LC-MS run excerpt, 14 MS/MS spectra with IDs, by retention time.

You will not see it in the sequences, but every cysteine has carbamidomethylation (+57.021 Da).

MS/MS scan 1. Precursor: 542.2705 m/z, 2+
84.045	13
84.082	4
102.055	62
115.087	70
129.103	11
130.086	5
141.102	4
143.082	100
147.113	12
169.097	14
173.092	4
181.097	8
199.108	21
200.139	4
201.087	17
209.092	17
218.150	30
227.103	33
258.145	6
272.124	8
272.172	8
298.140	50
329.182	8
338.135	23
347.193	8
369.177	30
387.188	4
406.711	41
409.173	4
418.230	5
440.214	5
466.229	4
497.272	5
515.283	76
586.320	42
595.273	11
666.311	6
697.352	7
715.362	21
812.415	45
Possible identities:
* AAEPEAPAEAK | 0.99
Intensity explained: 94%
Backbone bonds with an ion: 9 of 10
Protein's organism: Felis catus
Fragment assignments: b2 = 143.082, y5 = 515.283, a2 = 115.087, imm E = 102.055, int. AEP = 298.140, y8 = 812.415, y6 = 586.320, y8++ = 406.711, int. EP = 227.103, b4 = 369.177, y2 = 218.150, int. EP-CO = 199.108, y7 = 715.362, int. EP-H2O = 209.092, int. AE = 201.087, int. AP = 169.097, imm E-H2O = 84.045, y1 = 147.113, int. PEAPAE = 595.273, y1-H2O = 129.103, y3-H2O = 329.182, y3 = 347.193, b3 = 272.124, y7-H2O = 697.352, y5++ = 258.145, b7 = 666.311, y5-H2O = 497.272, y4 = 418.230, y1-NH3 = 130.086, int. AE-CO = 173.092, int. PEAPA = 466.229, imm K-NH3 = 84.082, int. AP-CO = 141.102, y2-H2O = 200.139

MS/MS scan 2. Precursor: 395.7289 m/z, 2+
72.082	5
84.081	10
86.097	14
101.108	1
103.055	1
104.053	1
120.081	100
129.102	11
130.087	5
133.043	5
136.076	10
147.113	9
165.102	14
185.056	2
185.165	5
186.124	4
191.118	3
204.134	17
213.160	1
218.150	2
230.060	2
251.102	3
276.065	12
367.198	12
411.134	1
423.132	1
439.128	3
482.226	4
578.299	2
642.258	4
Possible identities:
* IVMSAAAK | 0.90
Intensity explained: 25%
Backbone bonds with an ion: 3 of 7
Protein's organism: Felis catus
Fragment assignments: imm L/I = 86.097, y1-H2O = 129.102, imm K-NH3 = 84.081, y1 = 147.113, y1-NH3 = 130.087, imm V = 72.082, a2 = 185.165, y6 = 578.299, y2 = 218.150, imm M = 104.053, b2 = 213.160, imm K = 101.108

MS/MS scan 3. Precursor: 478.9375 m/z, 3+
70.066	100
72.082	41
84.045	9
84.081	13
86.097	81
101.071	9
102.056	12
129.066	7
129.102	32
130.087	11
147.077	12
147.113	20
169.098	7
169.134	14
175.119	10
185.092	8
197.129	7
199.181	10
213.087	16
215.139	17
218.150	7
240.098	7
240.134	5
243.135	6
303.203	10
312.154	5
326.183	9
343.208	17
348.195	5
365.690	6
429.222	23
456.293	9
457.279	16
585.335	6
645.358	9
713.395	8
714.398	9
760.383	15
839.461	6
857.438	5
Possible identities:
* SSPPVKPAVDPAAAK | 0.90
Intensity explained: 43%
Backbone bonds with an ion: 4 of 14
Protein's organism: Felis catus
Fragment assignments: imm P = 70.066, imm V = 72.082, y1-H2O = 129.102, y1 = 147.113, y5 = 457.279, imm K-NH3 = 84.081, a2 = 147.077, y1-NH3 = 130.087, y2 = 218.150, y9 = 839.461, int. PAA = 240.134
Probable co-eluting peptide: VPDVQDGVK, 2+, precursor 478.76. Ions: b2 = 197.129, y3 = 303.203, b3 = 312.154, y6 = 645.358, y7 = 760.383, y8 = 857.438

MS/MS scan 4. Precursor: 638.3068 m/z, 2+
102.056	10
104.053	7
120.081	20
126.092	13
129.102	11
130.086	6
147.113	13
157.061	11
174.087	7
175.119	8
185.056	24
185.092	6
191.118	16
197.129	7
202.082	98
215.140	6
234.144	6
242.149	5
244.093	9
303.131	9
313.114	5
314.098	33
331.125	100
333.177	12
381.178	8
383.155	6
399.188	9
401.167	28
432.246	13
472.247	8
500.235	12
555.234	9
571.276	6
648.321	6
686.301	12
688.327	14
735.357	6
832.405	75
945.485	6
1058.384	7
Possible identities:
* SNEIPSTDVADK | 0.99
Intensity explained: 74%
Backbone bonds with an ion: 8 of 11
Protein's organism: Felis catus
Fragment assignments: b3 = 331.125, b2 = 202.082, y8 = 832.405, b3-NH3 = 314.098, int. PSTD = 401.167, b2-NH3 = 185.056, y1 = 147.113, y4 = 432.246, y3 = 333.177, int. PSTDV = 500.235, y1-H2O = 129.102, imm E = 102.056, a3 = 303.131, int. NE = 244.093, a2 = 174.087, int. PSTDVA = 571.276, y1-NH3 = 130.086, y7 = 735.357, y9 = 945.485, int. PS = 185.092, y6 = 648.321, b3-H2O = 313.114

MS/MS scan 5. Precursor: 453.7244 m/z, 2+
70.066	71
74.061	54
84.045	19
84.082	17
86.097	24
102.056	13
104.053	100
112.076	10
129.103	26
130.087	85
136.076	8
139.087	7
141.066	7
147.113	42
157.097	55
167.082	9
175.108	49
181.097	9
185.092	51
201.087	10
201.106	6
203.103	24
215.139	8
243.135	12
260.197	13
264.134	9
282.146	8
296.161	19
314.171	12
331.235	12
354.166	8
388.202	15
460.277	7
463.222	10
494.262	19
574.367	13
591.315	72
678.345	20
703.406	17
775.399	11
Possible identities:
* MPSPPSYK | 0.99
Intensity explained: 66%
Backbone bonds with an ion: 5 of 7
Protein's organism: Felis catus
Fragment assignments: imm M = 104.053, y1-NH3 = 130.087, y5 = 591.315, imm P = 70.066, int. PS-CO = 157.097, int. PS = 185.092, y1 = 147.113, y1-H2O = 129.103, y6 = 678.345, y4 = 494.262, y5++ = 296.161, imm K-NH3 = 84.082, y7++ = 388.202, y7 = 775.399, int. PSP-H2O = 264.134, int. PS-H2O = 167.082, imm Y = 136.076, int. PSP = 282.146, a2 = 201.106

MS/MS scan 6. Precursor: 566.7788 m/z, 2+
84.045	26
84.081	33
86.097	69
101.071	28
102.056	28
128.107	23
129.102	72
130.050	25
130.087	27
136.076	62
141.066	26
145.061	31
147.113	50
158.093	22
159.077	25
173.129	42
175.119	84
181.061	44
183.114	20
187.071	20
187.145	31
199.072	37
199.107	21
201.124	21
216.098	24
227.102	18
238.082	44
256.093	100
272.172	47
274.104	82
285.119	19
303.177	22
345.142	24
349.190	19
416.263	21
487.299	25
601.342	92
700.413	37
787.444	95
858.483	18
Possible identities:
* VTEQYYAMK | 0.90
Intensity explained: 28%
Backbone bonds with an ion: 3 of 8
Protein's organism: Felis catus
Fragment assignments: y1-H2O = 129.102, imm Y = 136.076, y1 = 147.113, a2 = 173.129, imm K-NH3 = 84.081, imm E = 102.056, imm Q = 101.071, y1-NH3 = 130.087, imm E-H2O = 84.045, b2 = 201.124, b2-H2O = 183.114, y3 = 349.190

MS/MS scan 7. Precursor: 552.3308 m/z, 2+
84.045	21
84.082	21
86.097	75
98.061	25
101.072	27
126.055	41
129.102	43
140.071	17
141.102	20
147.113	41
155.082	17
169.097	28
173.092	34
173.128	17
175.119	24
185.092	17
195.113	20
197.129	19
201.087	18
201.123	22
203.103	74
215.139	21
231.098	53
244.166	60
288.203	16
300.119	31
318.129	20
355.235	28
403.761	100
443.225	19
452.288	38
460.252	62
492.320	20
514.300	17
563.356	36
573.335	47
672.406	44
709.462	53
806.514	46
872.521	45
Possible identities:
* EAPPPALLAPK | 0.99
Intensity explained: 46%
Backbone bonds with an ion: 5 of 10
Protein's organism: Felis catus
Fragment assignments: y8++ = 403.761, imm L/I = 86.097, y2 = 244.166, y7 = 709.462, y8 = 806.514, y1-H2O = 129.102, y1 = 147.113, y9++ = 452.288, int. PPALLA = 563.356, a2 = 173.092, y7++ = 355.235, imm E-H2O = 84.045, imm K-NH3 = 84.082, int. PPALL = 492.320, b2 = 201.087

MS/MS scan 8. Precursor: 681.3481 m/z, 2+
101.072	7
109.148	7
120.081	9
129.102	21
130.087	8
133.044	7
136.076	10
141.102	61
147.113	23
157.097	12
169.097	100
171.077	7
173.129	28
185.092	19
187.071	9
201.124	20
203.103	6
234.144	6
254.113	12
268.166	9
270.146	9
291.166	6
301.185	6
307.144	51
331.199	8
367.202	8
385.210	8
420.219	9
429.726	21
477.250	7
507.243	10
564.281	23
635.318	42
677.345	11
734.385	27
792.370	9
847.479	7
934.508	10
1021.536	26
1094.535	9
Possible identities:
* GDAPSSLVASGICK | 0.99
Intensity explained: 38%
Backbone bonds with an ion: 9 of 13
Protein's organism: Felis catus
Fragment assignments: y2 = 307.144, y6 = 635.318, y7 = 734.385, y10 = 1021.536, y1 = 147.113, y5 = 564.281, y1-H2O = 129.102, y9 = 934.508, y1-NH3 = 130.087, int. PSSL = 385.210, imm C(cam) = 133.044, y4 = 477.250, y8 = 847.479

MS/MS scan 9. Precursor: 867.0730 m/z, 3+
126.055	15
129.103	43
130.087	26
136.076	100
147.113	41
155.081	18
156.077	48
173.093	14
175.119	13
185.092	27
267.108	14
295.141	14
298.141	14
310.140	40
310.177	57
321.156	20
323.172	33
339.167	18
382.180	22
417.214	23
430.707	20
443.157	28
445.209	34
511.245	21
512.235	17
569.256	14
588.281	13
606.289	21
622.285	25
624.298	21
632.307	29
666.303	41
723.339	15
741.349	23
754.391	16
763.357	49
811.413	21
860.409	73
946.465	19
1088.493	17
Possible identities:
* ATPGPSPSTPPQPPDPSQPPPGPMQH | 0.90
Intensity explained: 48%
Backbone bonds with an ion: 10 of 25
Protein's organism: Felis catus
Fragment assignments: y8 = 860.409, y7 = 763.357, y1 = 156.077, y6 = 666.303, int. PPD = 310.140, int. PPQ = 323.172, int. PPQPPD = 632.307, int. PPDPSQ = 622.285, y14++ = 741.349, y7++ = 382.180, b6 = 511.245, y8++ = 430.707, int. PGPS = 339.167, b2-H2O = 155.081, y21++ = 1088.493, y4 = 512.235, y5 = 569.256, b2 = 173.093, y2-NH3 = 267.108

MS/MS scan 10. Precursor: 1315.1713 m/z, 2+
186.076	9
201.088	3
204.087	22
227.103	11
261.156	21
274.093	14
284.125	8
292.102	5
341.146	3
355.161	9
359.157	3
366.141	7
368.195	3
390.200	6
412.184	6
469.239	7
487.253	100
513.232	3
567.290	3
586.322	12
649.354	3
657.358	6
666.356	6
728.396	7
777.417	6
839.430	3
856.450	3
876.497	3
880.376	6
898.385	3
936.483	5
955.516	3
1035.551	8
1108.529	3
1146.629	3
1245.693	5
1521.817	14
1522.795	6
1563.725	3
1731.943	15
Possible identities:
* AEGQGPEQTPLPAAQAQVQAAVPEGGK | 0.90
Intensity explained: 70%
Backbone bonds with an ion: 11 of 26
Protein's organism: Felis catus
Fragment assignments: y5 = 487.253, y3 = 261.156, y18 = 1731.943, y16 = 1521.817, y6 = 586.322, int. PE = 227.103, int. PEQ = 355.161, int. GPE = 284.125, y5-H2O = 469.239, y8 = 728.396, b9-H2O = 880.376, y4 = 390.200, int. QGPE = 412.184, y7 = 657.358, int. EQT = 359.157, y9 = 856.450, b11 = 1108.529, b9 = 898.385, int. PAAQ = 368.195, int. PEGG = 341.146, int. PAAQAQ = 567.290, y9-NH3 = 839.430, b2 = 201.088, y10 = 955.516

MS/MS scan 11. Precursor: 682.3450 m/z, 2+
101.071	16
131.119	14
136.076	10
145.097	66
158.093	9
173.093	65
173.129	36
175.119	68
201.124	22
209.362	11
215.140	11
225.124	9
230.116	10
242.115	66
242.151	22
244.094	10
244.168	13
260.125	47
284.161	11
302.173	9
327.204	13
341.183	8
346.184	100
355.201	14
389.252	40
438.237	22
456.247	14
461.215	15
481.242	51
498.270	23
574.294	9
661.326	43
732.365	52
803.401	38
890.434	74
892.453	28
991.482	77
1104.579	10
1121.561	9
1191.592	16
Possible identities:
* TASLTSAASIDGNR | 0.99
Intensity explained: 74%
Backbone bonds with an ion: 11 of 13
Protein's organism: Felis catus
Fragment assignments: y3 = 346.184, y10 = 991.482, y9 = 890.434, y1 = 175.119, a2 = 145.097, b3-H2O = 242.115, b2 = 173.093, y7 = 732.365, b3 = 260.125, y6 = 661.326, y8 = 803.401, int. SL-CO = 173.129, int. SL = 201.124, y12 = 1191.592, y4 = 461.215, b5-H2O = 456.247, b4-H2O = 355.201, int. LT = 215.140, int. SLT-H2O = 284.161, int. SAA = 230.116, int. SLT = 302.173, y1-NH3 = 158.093, y5 = 574.294

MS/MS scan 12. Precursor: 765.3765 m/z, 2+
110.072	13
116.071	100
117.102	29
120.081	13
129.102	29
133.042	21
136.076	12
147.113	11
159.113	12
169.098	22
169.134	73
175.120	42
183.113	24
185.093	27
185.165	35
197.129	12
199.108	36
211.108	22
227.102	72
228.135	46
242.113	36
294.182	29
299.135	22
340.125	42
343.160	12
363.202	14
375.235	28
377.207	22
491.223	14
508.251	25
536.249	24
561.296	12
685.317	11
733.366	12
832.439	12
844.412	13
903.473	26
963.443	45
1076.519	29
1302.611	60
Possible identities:
* VQPEISAEDADLSR | 0.90
Intensity explained: 25%
Backbone bonds with an ion: 6 of 13
Protein's organism: Felis catus
Fragment assignments: y12 = 1302.611, b2 = 228.135, y9 = 963.443, y1 = 175.120, y10 = 1076.519, y3 = 375.235, b2-NH3 = 211.108, y5 = 561.296

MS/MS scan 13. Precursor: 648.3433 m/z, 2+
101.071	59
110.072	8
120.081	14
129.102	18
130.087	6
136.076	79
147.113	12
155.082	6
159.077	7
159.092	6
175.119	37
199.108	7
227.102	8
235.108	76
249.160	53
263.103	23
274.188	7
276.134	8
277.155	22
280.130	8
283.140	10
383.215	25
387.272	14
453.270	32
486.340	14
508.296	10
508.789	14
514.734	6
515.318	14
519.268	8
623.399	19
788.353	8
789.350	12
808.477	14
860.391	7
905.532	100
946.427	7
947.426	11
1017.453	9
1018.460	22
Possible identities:
* DFQPGQHVIVR | 0.99
Intensity explained: 56%
Backbone bonds with an ion: 8 of 10
Protein's organism: Felis catus
Fragment assignments: y8 = 905.532, a2 = 235.108, imm Q = 101.071, y1 = 175.119, y8++ = 453.270, b2 = 263.103, y5 = 623.399, y4 = 486.340, y7 = 808.477, y9-NH3++ = 508.789, y3 = 387.272, imm F = 120.081, int. QPG = 283.140, int. PGQHV = 519.268, int. FQ = 276.134, imm H = 110.072, y2 = 274.188, int. PG = 155.082

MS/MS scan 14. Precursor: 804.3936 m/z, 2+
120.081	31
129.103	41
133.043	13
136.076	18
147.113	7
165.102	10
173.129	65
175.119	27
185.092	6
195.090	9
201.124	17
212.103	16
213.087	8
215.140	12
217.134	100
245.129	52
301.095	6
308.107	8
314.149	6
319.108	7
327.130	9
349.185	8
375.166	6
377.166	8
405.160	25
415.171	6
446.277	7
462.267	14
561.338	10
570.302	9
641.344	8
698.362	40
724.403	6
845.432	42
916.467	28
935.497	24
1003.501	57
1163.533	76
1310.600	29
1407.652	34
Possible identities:
* TVPFCSAFGAFFTR | 0.99
Intensity explained: 75%
Backbone bonds with an ion: 10 of 13
Protein's organism: Felis catus
Fragment assignments: int. PF-CO = 217.134, y10 = 1163.533, a2 = 173.129, y9 = 1003.501, int. PF = 245.129, y7 = 845.432, y6 = 698.362, y12 = 1407.652, imm F = 120.081, y11 = 1310.600, y8 = 916.467, y1 = 175.119, int. PFC = 405.160, b2 = 201.124, imm C(cam) = 133.043, y4 = 570.302, y5 = 641.344, int. FC = 308.107, int. CSA = 319.108, int. CSA-H2O = 301.095

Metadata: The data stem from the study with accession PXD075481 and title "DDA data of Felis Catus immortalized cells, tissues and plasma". Organism of origin: Felis catus. Experimental condition: material: brain tissue; health: healthy. Digest: trypsin. The instrument was Q Exactive HF, and the fragmentation method was HCD.